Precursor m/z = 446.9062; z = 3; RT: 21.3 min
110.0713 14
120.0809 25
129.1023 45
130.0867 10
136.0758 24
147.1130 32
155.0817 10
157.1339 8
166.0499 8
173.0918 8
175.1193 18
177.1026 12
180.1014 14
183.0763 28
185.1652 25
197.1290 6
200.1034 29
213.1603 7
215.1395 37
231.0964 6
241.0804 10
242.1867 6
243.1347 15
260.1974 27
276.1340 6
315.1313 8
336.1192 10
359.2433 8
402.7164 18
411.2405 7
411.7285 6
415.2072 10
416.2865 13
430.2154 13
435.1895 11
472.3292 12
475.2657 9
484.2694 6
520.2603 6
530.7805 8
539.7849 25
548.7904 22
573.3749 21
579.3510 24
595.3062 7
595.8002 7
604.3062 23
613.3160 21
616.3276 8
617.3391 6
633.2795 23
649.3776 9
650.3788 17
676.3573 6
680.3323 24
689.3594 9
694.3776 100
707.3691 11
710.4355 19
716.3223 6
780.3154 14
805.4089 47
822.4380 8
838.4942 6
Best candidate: LEEEQHTLLAR - 99%
Mods: none | Elemental formula: C57H95N17O20 | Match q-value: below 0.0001 | Organism: Mus musculus
Labelled peaks: 175.1193: y1 | 359.2433: y3 | 472.3292: y4 | 573.3749: y5 | 710.4355: y6 | 838.4942: y7 | 484.2694: y8++ | 548.7904: y9++ | 613.3160: y10++ | 243.1347: b2 | 411.2405: y7-NH3++ | 475.2657: y8-H2O++ | 539.7849: y9-H2O++ | 604.3062: y10-H2O++ | 215.1395: a2 | 110.0713: Imm-H

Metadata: In terms of species, the sample is from Mus musculus. Cleavage enzyme: trypsin. Measured on Orbitrap Exploris 480 (HCD).